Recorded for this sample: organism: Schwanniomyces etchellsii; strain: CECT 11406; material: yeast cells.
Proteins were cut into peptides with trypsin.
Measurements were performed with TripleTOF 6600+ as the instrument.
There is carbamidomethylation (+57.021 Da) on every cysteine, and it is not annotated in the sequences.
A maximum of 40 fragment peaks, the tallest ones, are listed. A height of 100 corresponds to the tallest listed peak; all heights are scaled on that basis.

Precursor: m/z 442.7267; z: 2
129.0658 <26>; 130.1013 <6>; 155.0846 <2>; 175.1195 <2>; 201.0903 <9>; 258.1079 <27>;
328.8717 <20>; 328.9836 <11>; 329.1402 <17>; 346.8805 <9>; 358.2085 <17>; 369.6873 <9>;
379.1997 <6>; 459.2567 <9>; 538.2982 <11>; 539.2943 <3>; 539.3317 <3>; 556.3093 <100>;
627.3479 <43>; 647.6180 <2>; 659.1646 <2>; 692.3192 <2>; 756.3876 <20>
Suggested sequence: GAEAPTPNK
Confidence: 99%
Molecular formula: C37H61N11O14; Mass error: -1.2 ppm; Intensity explained: 71%; Backbone bonds with an ion: 5 of 8; Observed mass: 883.439 Da; Stretches of unproven order: G1-A2, P7-K9
Matched peaks:
m/z 556.3093: y(5)
m/z 627.3479: y(6)
m/z 258.1079: b(3)
m/z 129.0658: b(2)
m/z 756.3876: y(7)
m/z 358.2085: y(3)
m/z 538.2982: y(5)-H2O
m/z 459.2567: y(4)